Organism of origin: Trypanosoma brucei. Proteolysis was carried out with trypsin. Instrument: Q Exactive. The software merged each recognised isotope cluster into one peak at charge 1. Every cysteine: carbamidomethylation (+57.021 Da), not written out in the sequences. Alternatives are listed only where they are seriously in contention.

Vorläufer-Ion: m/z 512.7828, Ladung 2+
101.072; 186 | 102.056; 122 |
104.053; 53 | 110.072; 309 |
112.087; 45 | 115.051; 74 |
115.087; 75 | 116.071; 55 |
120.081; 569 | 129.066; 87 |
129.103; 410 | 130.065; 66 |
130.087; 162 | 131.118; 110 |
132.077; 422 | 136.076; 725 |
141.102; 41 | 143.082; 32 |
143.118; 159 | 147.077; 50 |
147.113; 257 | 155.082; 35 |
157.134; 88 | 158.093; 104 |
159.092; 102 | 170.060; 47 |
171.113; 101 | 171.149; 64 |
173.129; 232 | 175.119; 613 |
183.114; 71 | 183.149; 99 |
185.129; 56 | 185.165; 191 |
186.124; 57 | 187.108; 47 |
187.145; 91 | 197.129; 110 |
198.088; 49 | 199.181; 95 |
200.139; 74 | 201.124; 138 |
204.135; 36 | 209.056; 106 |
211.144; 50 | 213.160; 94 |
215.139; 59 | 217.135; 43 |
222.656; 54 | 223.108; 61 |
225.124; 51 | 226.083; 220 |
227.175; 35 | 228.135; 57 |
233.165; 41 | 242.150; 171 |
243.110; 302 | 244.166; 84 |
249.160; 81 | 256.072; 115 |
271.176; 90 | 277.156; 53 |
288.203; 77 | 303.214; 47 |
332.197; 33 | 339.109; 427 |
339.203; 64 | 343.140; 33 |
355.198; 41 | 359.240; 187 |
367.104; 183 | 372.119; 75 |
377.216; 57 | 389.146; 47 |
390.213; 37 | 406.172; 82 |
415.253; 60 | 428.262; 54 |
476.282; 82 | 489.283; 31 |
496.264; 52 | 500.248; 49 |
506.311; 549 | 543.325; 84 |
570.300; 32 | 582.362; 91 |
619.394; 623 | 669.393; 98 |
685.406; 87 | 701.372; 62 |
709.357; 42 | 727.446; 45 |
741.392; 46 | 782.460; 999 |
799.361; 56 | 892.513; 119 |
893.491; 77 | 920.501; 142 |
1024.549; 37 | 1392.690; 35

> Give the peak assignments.
101.072: imm(Q); 112.087: imm(R-NH3); 120.081: imm(F); 136.076: imm(Y); 157.134: AI-CO internal; 158.093: y1-NH3; 175.119: y1; 185.129: AI internal; 226.083: b2-NH3; 243.110: b2; 249.160: YL-CO internal; 271.176: y2-NH3; 277.156: YL internal; 288.203: y2; 332.197: LFA internal; 359.240: y3; 389.146: b3-NH3; 406.172: b3; 489.283: y4-NH3; 506.311: y4; 619.394: y5; 782.460: y6; 893.491: y7-NH3

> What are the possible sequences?
1) NQYLFAIR [high]